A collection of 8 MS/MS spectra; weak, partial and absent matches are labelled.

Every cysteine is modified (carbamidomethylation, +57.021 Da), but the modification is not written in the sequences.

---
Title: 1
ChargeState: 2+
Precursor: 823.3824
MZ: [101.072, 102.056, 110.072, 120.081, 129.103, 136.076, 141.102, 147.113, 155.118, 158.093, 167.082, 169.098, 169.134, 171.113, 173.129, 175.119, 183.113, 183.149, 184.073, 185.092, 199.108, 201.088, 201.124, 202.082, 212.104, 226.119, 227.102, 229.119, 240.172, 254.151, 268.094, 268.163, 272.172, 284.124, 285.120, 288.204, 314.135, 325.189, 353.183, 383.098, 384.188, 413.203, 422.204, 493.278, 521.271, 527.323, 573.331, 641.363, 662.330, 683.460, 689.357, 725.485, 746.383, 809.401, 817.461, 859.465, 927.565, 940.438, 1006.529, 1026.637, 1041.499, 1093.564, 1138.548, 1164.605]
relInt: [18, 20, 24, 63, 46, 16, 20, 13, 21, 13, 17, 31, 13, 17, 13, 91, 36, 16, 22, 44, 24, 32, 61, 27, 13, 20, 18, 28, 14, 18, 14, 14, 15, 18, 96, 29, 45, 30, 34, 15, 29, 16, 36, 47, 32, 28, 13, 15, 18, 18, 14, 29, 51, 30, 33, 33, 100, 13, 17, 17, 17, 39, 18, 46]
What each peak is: 175.119 (y1 +R); 689.357 (y6); 746.383 (y7 +G); 859.465 (y8 +L); 1006.529 (y9 +F); 1093.564 (y10 +S); 1164.605 (y11 +A); 202.082 (b2 +SN); 383.098 (b3 +T[Phospho]); 158.093 (y1-NH3); 184.073 (b2-H2O); 285.120 (b3-H3PO4); 384.188 (b4-H3PO4); 102.056 (E immonium); 120.081 (F immonium)
Proposed sequence: SNT[Phospho]VASFLGGTNLER (80%); S[Phospho]NTVASFLGGTNLER (20%)
The peaks do not settle the modification site.

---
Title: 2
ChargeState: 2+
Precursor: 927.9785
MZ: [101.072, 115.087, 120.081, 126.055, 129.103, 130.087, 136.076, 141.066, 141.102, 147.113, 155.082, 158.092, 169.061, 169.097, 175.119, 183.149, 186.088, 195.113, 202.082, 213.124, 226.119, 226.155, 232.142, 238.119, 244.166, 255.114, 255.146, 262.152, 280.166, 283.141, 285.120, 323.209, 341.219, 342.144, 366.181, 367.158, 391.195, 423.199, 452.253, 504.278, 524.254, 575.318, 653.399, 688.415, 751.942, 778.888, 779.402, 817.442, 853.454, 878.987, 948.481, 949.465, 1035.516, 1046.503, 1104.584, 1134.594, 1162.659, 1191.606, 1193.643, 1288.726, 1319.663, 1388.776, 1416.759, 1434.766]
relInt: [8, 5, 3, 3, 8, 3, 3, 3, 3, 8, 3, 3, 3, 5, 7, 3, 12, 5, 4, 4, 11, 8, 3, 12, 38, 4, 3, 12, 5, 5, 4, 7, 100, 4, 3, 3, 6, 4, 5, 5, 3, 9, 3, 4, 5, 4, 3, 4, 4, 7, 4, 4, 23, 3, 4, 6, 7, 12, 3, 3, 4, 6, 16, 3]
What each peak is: 147.113 (y1 +K); 244.166 (y2 +P); 341.219 (y3 +P); 653.399 (y6 +ALQ); 751.942 (y14++); 186.088 (b2 +AN); 129.103 (y1-H2O); 130.087 (y1-NH3); 226.155 (y2-H2O); 323.209 (y3-H2O); 452.253 (y4-NH3); 169.061 (b2-NH3); 1104.584 (b11-H3PO4); 1416.759 (b14-H3PO4); 158.092 (a2); 878.987 (parent-H3PO4++); 195.113 (int PP); 226.119 (int QP); 101.072 (Q immonium)
Proposed sequence: ANS[Phospho]PLVARPTDALQPPK (85%); ANSPLVARPT[Phospho]DALQPPK (10%)
The peaks do not settle the modification site.

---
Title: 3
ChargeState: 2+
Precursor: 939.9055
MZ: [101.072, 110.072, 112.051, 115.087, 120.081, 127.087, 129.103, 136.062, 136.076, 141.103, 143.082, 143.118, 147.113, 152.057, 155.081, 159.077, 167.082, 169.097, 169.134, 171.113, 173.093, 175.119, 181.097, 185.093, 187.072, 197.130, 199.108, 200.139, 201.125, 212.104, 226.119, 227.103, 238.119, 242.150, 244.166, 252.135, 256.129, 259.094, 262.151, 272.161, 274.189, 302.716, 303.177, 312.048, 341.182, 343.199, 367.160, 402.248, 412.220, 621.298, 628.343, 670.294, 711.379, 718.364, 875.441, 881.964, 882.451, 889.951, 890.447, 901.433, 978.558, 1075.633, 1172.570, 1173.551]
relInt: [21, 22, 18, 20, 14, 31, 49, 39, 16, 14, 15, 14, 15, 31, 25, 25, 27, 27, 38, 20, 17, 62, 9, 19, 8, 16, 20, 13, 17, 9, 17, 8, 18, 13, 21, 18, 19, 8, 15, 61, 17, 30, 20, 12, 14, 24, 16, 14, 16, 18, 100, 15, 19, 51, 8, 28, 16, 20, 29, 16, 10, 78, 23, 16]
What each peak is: 175.119 (y1 +R); 303.177 (y2 +Q); 402.248 (y3 +V); 628.343 (y5 +PE); 159.077 (b2 +TG); 272.161 (b3 +I); 343.199 (b4 +A); 711.379 (y6-H3PO4); 1172.570 (y11-H3PO4); 670.294 (y12-H3PO4++); 244.166 (a3); 242.150 (int GIA); 101.072 (Q immonium); 136.076 (Y immonium)
Proposed sequence: TGIAVS[Phospho]PSGGYT[Phospho]PEVQR (95%)

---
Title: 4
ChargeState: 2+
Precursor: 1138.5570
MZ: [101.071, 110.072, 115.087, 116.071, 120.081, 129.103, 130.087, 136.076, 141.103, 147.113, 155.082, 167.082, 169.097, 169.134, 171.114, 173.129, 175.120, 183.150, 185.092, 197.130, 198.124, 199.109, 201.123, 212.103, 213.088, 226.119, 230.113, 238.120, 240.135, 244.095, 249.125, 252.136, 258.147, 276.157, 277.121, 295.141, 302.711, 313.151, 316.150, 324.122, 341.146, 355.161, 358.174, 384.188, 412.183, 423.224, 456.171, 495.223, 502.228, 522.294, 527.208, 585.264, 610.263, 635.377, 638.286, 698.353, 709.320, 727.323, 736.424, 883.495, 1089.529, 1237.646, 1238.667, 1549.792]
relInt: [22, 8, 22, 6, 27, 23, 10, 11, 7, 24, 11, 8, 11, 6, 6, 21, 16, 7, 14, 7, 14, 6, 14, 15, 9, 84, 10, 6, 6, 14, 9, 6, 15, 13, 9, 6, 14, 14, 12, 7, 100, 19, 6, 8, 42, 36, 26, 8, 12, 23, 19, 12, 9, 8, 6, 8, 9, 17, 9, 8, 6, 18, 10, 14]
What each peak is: 147.113 (y1 +K); 276.157 (y2 +E); 423.224 (y3 +F); 522.294 (y4 +V); 635.377 (y5 +I); 736.424 (y6 +T); 883.495 (y7 +F); 1237.646 (y10 +PQE); 1549.792 (y13 +PNT); 201.123 (b2 +TV); 316.150 (b3 +D); 727.323 (b7); 129.103 (y1-H2O); 130.087 (y1-NH3); 258.147 (y2-H2O); 709.320 (b7-H2O); 173.129 (a2); 295.141 (int PNT-H2O); 313.151 (int PNT); 341.146 (int DPQ); 355.161 (int PQE); 384.188 (int APNT); 412.183 (int PQDA); 456.171 (int DPQD); 502.228 (int PQEF); 101.071 (Q immonium); 120.081 (F immonium)
Proposed sequence: TVDPQDAPNTPQEFTIVFEK (99%)

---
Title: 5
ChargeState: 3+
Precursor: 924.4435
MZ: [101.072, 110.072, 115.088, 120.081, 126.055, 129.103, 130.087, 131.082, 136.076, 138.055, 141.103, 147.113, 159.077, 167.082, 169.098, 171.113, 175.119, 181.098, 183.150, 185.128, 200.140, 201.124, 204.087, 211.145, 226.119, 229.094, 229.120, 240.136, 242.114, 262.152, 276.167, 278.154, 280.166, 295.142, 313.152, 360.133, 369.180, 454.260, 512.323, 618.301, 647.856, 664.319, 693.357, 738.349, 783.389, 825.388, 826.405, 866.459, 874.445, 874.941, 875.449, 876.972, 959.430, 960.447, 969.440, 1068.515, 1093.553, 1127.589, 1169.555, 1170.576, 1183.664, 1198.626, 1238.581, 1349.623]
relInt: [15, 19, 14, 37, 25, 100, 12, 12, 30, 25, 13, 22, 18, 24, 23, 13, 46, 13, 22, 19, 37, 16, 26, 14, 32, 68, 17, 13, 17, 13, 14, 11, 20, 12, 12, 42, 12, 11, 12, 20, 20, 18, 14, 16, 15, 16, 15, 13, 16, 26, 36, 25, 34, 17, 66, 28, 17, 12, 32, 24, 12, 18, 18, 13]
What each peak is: 175.119 (y1 +R); 262.152 (y2 +S); 738.349 (y7); 825.388 (y8 +S); 969.440 (y10 +GS); 1068.515 (y11 +V); 159.077 (b2 +SA); 1127.589 (b11); 1198.626 (b12 +A); 131.082 (a2); 101.072 (Q immonium); 136.076 (Y immonium)
Proposed sequence: SAISPRPSYPAAQS[Phospho]PIVGSSGYAANSR (90%)

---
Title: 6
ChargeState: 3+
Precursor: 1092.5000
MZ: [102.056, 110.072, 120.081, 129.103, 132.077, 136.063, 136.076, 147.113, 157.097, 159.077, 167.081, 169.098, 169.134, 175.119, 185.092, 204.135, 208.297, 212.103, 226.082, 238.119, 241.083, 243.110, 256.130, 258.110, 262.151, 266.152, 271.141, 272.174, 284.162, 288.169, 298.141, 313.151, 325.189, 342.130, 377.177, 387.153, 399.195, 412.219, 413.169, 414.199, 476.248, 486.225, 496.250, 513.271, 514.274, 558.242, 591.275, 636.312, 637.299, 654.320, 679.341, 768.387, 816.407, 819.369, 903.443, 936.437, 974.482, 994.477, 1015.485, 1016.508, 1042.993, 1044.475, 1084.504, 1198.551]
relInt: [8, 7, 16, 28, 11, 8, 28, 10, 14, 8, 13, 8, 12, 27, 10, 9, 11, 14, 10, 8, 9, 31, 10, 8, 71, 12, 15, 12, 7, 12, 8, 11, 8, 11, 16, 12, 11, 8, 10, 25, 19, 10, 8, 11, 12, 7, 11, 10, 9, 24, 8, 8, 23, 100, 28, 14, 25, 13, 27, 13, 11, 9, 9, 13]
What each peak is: 147.113 (y1 +K); 816.407 (y8); 903.443 (y9 +S); 974.482 (y10 +A); 129.103 (y1-H2O); 994.477 (y20-NH3++); 1044.475 (y21-H2O++); 284.162 (b3-H2O); 102.056 (E immonium); 136.076 (Y immonium)
Proposed sequence: TSISSGS[Phospho]IAQASTYSGSTAYTSIASPEATEAAK (10%); TSIS[Phospho]SGSIAQASTYSGSTAYTSIASPEATEAAK (5%); TSISS[Phospho]GSIAQASTYSGSTAYTSIASPEATEAAK (5%); TS[Phospho]ISSGSIAQASTYSGSTAYTSIASPEATEAAK (5%)
The peaks do not settle the modification site.

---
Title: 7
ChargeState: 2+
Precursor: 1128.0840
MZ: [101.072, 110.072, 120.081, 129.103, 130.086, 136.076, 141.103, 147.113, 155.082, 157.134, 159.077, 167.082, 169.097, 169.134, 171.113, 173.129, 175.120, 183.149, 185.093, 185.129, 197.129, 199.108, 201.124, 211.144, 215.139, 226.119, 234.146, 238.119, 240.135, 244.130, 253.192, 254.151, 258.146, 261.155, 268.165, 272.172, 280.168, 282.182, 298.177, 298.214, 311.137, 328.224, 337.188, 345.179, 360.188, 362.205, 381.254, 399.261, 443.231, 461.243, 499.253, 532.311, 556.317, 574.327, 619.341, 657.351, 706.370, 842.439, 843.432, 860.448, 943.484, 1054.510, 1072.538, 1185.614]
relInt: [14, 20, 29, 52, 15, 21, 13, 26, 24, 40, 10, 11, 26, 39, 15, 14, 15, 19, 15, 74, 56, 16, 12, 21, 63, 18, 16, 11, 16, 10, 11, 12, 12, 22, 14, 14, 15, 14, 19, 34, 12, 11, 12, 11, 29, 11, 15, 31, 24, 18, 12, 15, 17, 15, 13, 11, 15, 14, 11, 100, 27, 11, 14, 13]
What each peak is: 147.113 (y1 +K); 234.146 (y2 +S); 362.205 (y3 +Q); 532.311 (y5 +GL); 619.341 (y6 +S); 706.370 (y7 +S); 860.448 (y9 +PG); 185.129 (b2 +AL); 298.214 (b3 +I); 399.261 (b4 +T); 129.103 (y1-H2O); 130.086 (y1-NH3); 345.179 (y3-NH3); 842.439 (y9-H2O); 843.432 (y9-NH3); 943.484 (y10-H3PO4); 1072.538 (y11-H3PO4); 1185.614 (y12-H3PO4); 381.254 (b4-H2O); 157.134 (a2); 240.135 (int SGL-H2O); 258.146 (int SGL); 280.168 (int TPV-H2O); 298.177 (int TPV); 328.224 (int LIT); 461.243 (int TPVY); 499.253 (int PGSSGL); 574.327 (int PVYTL); 101.072 (Q immonium); 136.076 (Y immonium)
Proposed sequence: ALITPVYTLLET[Phospho]PGSSGLQSK (99%)

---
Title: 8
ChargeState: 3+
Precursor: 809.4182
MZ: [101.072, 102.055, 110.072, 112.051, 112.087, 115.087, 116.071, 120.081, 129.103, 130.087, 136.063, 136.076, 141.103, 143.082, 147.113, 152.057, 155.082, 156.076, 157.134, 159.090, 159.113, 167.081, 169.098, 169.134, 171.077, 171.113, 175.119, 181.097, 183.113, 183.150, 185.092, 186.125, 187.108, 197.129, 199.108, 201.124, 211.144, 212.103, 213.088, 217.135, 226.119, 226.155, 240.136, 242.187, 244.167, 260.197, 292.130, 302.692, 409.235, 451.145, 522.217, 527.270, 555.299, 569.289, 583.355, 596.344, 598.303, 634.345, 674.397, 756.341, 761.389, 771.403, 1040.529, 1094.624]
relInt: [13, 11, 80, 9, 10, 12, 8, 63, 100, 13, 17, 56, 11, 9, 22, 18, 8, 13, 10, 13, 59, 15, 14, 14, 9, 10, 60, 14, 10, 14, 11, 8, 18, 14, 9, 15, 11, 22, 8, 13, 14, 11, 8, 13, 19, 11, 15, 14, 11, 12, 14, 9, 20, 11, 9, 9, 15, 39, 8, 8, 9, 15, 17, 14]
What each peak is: 175.119 (y1 +R); 409.235 (y3 +PH); 634.345 (y5 +PQ); 771.403 (y6 +H); 1094.624 (y9 +PLL); 596.344 (y10++ +P); 292.130 (b2 +YQ); 1040.529 (b9-H3PO4); 569.289 (b10-H3PO4++); 101.072 (Q immonium); 110.072 (H immonium); 112.087 (R-NH3 immonium); 136.076 (Y immonium)
Proposed sequence: YQQRPAQVS[Phospho]PPPLLHPQPHR (90%)

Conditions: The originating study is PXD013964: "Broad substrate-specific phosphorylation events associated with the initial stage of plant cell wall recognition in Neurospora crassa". The sample material stems from Neurospora crassa. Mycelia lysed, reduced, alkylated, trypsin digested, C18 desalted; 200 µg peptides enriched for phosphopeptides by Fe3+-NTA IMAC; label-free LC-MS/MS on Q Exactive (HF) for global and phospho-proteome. Cleaved with trypsin.